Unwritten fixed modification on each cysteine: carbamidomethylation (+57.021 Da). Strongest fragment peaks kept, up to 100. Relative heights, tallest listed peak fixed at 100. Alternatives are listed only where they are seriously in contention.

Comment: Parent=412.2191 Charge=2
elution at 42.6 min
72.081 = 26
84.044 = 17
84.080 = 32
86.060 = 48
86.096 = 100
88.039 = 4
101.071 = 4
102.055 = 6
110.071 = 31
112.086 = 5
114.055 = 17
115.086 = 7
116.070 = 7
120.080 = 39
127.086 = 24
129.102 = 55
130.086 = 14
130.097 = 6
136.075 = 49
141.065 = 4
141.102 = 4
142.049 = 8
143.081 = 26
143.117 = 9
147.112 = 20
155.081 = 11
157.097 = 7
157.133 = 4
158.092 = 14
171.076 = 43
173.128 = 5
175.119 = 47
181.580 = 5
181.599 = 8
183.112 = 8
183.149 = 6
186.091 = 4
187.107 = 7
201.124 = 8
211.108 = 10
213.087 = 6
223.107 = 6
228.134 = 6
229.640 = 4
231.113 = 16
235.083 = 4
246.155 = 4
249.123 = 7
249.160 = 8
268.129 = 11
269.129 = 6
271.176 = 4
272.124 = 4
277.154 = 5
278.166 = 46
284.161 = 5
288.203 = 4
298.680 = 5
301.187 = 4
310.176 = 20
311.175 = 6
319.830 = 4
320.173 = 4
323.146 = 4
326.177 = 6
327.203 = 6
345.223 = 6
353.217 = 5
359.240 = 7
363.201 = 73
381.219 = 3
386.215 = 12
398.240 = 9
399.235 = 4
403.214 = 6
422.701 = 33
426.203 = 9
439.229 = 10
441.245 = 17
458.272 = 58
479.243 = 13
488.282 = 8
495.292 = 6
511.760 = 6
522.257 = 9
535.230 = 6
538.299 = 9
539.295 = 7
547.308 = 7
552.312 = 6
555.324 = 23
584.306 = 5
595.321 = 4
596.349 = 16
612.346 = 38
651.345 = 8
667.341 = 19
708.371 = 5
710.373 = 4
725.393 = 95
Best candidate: GVDGPPGPK (confidence 85%) / something unlisted (confidence 15%)
Formula: C36H58N10O12
Calculated monoisotopic mass: 822.4236 Da
Mass error: +0.1 ppm
Intensity explained: 15%
Backbone bonds with an ion: 6 of 8
Source protein: Collagen alpha-1(XI) chain (COL11A1, P12107)
Location: 670-678
Taxon: Homo sapiens
Observed mass: 822.424 Da
Order not shown by the fragments: G1-V2, G7-P8
Peak labels: y1 +K = 147.112, y3 +GP = 301.187, y4 +P = 398.240, y5 +P = 495.292, y6 +G = 552.312, y7 +D = 667.341, b2 +GV = 157.097, b3 +D = 272.124, b5 +GP = 426.203, y1-NH3 = 130.086, y3-NH3 = 284.161, a2 = 129.102, prec-H2O²⁺ = 403.214, Imm-V = 72.081, Imm-K-NH3 = 84.080, Imm-D = 88.039

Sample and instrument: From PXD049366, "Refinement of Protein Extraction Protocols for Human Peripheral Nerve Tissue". This one is from Homo sapiens. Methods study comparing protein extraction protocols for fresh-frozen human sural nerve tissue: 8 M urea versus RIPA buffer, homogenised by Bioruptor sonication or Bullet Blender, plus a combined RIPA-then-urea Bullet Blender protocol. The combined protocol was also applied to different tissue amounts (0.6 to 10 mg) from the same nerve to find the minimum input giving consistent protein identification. The proteins were cleaved with trypsin. Fragmentation: HCD; instrument: Orbitrap Eclipse.